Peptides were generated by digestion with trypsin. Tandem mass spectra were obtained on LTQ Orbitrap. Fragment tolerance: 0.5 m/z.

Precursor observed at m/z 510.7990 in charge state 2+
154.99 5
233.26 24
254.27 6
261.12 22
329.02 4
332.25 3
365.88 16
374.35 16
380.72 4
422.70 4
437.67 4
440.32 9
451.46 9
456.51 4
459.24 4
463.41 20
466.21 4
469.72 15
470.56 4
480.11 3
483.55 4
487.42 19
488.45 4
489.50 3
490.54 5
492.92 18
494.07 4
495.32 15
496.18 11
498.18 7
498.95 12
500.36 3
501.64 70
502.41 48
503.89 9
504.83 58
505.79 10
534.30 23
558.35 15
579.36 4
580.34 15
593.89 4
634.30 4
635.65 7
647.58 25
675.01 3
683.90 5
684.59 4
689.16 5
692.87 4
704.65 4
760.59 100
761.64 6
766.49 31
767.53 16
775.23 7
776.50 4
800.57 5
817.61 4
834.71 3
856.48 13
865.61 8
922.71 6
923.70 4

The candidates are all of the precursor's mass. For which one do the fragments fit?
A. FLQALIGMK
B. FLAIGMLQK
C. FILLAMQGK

C, sequence FILLAMQGK.

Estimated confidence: 99%
Annotation: a2 at 233.26 | b2 at 261.12 | y3 at 332.25 | b3 at 374.35 | y4 at 463.41 | b4 at 487.42 | b4 isotope at 488.45 | prec-H2O^2+ at 501.64 | y5 at 534.30 | b5 at 558.35 | y6 at 647.58 | y7 at 760.59 | y7 isotope at 761.64 | b7-NH3 at 800.57 | b7 at 817.61 | b8-H2O or y8-NH3 at 856.48